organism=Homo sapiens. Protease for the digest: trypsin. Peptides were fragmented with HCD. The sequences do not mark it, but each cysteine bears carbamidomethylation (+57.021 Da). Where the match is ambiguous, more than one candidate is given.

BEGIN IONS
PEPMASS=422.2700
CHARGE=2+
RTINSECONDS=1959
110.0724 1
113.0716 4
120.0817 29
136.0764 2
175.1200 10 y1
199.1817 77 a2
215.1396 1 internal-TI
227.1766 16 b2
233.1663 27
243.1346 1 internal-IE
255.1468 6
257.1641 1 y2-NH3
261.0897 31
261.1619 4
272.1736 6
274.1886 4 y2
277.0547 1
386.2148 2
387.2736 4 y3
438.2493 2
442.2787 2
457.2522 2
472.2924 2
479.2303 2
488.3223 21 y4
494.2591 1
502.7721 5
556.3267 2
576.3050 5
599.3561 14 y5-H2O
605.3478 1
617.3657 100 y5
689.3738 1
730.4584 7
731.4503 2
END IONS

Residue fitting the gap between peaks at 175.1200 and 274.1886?
Taking the difference yields 99.0686, in agreement with valine (V), residue mass 99.0684.

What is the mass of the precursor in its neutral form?
By the relation M = (m/z − 1.00728) × 2, M is 842.525 Da.

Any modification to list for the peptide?
Modifications to report: none.

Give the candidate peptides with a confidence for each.
1. LIETIVR [99%]

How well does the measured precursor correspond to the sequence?
The computed m/z is 422.2686; the error is therefore +3.4 ppm.

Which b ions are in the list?
b2.

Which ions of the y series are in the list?
y1, y2, y3, y4 and y5.